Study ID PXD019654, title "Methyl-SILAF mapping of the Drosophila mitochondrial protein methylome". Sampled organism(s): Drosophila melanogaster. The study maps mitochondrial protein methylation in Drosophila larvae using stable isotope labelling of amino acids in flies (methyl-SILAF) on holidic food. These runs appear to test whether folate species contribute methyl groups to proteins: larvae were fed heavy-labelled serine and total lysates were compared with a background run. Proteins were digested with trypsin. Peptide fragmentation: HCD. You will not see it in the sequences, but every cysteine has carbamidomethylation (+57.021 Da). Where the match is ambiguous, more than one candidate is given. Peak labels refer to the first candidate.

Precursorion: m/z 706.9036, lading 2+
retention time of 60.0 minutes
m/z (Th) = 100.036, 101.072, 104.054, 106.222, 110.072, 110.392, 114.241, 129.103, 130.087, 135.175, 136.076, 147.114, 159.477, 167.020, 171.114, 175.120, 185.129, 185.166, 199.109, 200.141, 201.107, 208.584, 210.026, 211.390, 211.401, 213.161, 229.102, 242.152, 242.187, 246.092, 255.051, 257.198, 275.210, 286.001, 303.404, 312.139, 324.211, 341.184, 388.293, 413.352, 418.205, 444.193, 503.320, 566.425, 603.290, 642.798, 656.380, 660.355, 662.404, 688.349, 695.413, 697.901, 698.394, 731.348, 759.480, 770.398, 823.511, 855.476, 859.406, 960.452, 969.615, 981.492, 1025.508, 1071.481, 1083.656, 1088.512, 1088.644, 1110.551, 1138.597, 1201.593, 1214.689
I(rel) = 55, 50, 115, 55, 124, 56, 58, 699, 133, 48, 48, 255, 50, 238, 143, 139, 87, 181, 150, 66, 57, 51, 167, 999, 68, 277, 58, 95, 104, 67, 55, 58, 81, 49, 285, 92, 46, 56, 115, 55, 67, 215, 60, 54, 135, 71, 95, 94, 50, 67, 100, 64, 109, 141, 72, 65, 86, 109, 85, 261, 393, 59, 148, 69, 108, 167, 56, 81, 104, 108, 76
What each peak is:
147.114: y1 +K
275.210: y2 +K
388.293: y3 +I
503.320: y4 +D
759.480: y6 +KQ
969.615: y8 +PI
1083.656: y9 +N
1214.689: y10 +M
656.380: y11^2 +P
199.109: b2 +TP
444.193: b4 +MN
1025.508: b9
1138.597: b10 +I
129.103: y1-H2O
130.087: y1-NH3
257.198: y2-H2O
312.139: b3-H2O
171.114: a2
697.901: precursor-H2O^2
698.394: precursor-NH3^2
695.413: internal-PIKQDI
101.072: Imm-Q
104.054: Imm-M
Possible peptides:
1. TPMNPIKQDIKK (confidence 99%)
Mods: none; Chemical formula: C62H109N17O18S; Calculated monoisotopic mass: 1411.7857 Da; Mass error: +4.9 ppm; Intensity explained: 38%; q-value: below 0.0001
Further peaks fit a co-eluting peptide: VLLQTQQGQGGER [z=2] - y1 175.120, b2 213.161, y4 418.205, y6 603.290, y7 731.348, y8 859.406, y9 960.452, y10 1088.512, y11 1201.593